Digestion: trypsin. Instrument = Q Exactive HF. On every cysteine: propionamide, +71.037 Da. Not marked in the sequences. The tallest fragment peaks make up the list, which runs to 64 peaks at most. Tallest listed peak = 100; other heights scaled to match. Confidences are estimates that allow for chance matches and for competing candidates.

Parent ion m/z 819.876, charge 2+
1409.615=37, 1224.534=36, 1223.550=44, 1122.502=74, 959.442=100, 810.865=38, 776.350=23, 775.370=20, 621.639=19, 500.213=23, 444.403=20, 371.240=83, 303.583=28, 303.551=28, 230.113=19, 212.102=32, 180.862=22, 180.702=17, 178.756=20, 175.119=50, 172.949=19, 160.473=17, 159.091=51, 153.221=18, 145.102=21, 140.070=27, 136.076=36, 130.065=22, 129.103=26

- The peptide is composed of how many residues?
  The peptide has 13 residues.

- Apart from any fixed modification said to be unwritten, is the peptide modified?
  None.

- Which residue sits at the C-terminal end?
  Arginine (R)

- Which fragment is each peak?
  959.442,y8
371.240,y3
1122.502,y9
159.091,W immonium
175.119,y1
1223.550,y10
810.865,parent-H2O²⁺
136.076,Y immonium
212.102,b2-H2O
500.213,b4-NH3
230.113,b2

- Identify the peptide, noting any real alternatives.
  QTWTYSQEEDPVR (confidence 99%)

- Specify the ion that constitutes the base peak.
  m/z 959.442 represents y8, namely the last 8 residues (SQEEDPVR), charge 1+.

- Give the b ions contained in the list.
  b2.

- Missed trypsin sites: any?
  Zero missed sites.